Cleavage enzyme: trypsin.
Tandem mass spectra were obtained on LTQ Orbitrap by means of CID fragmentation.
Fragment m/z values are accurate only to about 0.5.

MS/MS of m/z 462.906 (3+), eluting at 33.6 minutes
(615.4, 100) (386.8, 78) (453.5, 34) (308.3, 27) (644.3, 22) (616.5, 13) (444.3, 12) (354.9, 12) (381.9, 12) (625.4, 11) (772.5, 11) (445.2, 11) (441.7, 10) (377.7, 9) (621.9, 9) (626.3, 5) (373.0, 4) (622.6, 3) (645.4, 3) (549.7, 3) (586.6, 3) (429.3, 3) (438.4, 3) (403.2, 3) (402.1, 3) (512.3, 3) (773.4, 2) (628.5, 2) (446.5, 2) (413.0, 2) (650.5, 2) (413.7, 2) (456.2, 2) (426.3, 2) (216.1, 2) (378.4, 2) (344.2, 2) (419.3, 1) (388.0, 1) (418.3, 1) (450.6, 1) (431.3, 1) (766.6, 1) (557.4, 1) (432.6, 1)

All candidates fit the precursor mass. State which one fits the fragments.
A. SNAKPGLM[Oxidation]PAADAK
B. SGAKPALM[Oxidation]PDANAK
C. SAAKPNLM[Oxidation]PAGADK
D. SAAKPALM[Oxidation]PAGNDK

B
Totals of matched b and y ions: 3 for A, 15 for B, 1 for C and 3 for D.

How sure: high
Fragment annotation: 308.3: y6^2, 373.0: y7-H2O^2, 377.7: b8-H2O^2, 381.9: y7^2, 386.8: b8^2, 403.2: y4, 429.3: y8-H2O^2, 438.4: y8^2, 512.3: b6, 586.6: y11^2, 615.4: y6, 616.5: y6+i, 621.9: y12^2, 625.4: b7, 626.3: b7+i, 772.5: b8, 773.4: b8+i